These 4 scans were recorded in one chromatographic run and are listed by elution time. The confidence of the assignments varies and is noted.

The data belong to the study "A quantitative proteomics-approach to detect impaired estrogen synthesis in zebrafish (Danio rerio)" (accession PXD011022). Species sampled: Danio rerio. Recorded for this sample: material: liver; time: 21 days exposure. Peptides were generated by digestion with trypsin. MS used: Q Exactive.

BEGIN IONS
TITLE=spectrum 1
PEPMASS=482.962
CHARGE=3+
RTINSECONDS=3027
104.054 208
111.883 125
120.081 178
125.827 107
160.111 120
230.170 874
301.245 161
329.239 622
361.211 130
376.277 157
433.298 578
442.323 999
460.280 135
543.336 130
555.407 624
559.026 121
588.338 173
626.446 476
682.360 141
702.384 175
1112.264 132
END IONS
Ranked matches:
* [TMT6plex]-VLIAMQEGK[TMT6plex] (99%)
Mods: a TMT 6/10/11-plex tag on the N-terminus and a TMT 6/10/11-plex tag on K9; Formula: C59[13C]8H117N13[15N]2O17S; Share of listed intensity explained: 74%; Cleavage: one end was not made by the enzyme
Explained peaks: 376.277 = y1; 433.298 = y2; 329.239 = b1; 442.323 = b2; 555.407 = b3; 626.446 = b4; 301.245 = a1; 104.054 = imm M; 230.170 = whole tag

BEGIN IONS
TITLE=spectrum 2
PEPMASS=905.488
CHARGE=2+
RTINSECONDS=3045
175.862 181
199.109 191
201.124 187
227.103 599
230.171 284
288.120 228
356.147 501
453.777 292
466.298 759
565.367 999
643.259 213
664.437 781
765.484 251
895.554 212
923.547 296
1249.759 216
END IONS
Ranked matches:
* [TMT6plex]-VHVVTGTPEETADLL (80%)
* anything else (20%)
Explained peaks: 466.298 = b2; 565.367 = b3; 664.437 = b4; 765.484 = b5; 923.547 = b7; 895.554 = a7; 199.109 = int. TP; 201.124 = int. VT; 227.103 = int. PE; 288.120 = int. TAD; 356.147 = int. PEE; 643.259 = int. PEETAD; 230.171 = whole tag

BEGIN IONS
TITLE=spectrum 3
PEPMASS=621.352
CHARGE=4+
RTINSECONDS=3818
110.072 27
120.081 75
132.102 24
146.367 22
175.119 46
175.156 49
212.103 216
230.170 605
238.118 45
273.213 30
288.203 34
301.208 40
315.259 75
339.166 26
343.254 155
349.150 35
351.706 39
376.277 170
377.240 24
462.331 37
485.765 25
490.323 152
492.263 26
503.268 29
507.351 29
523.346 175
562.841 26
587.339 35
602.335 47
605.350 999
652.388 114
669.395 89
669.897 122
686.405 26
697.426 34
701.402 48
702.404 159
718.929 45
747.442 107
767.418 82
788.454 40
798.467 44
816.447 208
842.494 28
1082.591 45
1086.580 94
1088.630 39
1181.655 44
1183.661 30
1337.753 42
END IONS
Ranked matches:
* [TMT6plex]-LFDPNATGVVNK[TMT6plex]DEFK[TMT6plex] as its M+1 isotope (99%)
Mods: a TMT 6/10/11-plex tag on the N-terminus, a TMT 6/10/11-plex tag on K12 and a TMT 6/10/11-plex tag on K16; Formula: C105[13C]12H184N23[15N]3O32; Share of listed intensity explained: 79%; Organism: Danio rerio
Explained peaks: 376.277 = y1; 523.346 = y2; 652.388 = y3; 767.418 = y4; 562.841 = y5++; 669.395 = y7++; 718.929 = y8++; 747.442 = y9++; 343.254 = b1; 490.323 = b2; 605.350 = b3; 702.404 = b4; 816.447 = b5; 587.339 = b3-H2O; 315.259 = a1; 462.331 = a2; 788.454 = a5; 212.103 = int. PN; 602.335 = int. K[TMT6plex]DE; 686.405 = int. VNK[TMT6plex]D; 120.081 = imm F; 230.170 = whole tag; 669.897 = y7++ isotope

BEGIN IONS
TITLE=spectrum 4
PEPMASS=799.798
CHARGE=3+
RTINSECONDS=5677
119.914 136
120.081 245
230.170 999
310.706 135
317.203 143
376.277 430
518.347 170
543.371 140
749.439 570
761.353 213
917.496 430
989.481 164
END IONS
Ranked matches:
* [TMT6plex]-SLLQMDPYLK[TMT6plex]PFEK[TMT6plex] as its M+1 isotope (90%)
Mods: a TMT 6/10/11-plex tag on the N-terminus, a TMT 6/10/11-plex tag on K10 and a TMT 6/10/11-plex tag on K14; Formula: C104[13C]12H185N20[15N]3O28S; Share of listed intensity explained: 78%; Organism: Danio rerio
Explained peaks: 376.277 = y1; 749.439 = y4; 317.203 = b1; 543.371 = b3; 917.496 = b6; 120.081 = imm F; 230.170 = whole tag